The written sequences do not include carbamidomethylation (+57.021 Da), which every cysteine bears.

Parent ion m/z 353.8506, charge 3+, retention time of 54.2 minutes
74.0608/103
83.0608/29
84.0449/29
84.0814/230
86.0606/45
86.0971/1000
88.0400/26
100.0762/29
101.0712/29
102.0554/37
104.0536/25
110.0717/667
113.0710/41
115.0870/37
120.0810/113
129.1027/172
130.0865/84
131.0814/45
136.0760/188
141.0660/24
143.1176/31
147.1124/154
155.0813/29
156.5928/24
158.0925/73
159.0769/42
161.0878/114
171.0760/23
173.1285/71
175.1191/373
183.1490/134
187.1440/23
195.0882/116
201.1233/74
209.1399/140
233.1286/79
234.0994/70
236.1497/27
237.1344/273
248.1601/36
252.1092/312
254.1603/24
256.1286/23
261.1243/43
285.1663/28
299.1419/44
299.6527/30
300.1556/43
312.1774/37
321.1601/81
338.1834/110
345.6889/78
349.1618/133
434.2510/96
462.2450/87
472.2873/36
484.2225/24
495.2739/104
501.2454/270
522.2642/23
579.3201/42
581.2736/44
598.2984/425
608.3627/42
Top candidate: HGGPLPYYR, 99%
Modifications: none
Mass error: +0.2 ppm
Explained intensity: 59%
Cleavages seen: 7 of 8
Observed mass: 1058.530 Da
Order not fixed by the main ion series: H1-G2
Matched peaks: 86.0971 is L/I immonium, 110.0717 is H immonium, 136.0760 is Y immonium, 155.0813 is internal-GP, 158.0925 is y1-NH3, 175.1191 is y1, 195.0882 is b2, 233.1286 is internal-PY-CO, 234.0994 is b3-H2O, 252.1092 is b3, 261.1243 is internal-PY, 299.6527 is y4²⁺, 338.1834 is y2, 349.1618 is b4, 434.2510 is a5, 462.2450 is b5, 484.2225 is y3-NH3, 501.2454 is y3, 581.2736 is y4-NH3, 598.2984 is y4

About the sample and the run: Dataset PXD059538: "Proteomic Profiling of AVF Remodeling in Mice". The sample was obtained from Mus musculus. Saline-perfused IVC tissue flash-frozen, lysed in RIPA buffer, homogenized on ice, enzymatically digested; LC-MS/MS on Q Exactive HF. Sample details: material: inferior vena cava tissue; time: postoperative day 7. Cleavage enzyme: trypsin. MS used: Q Exactive HF.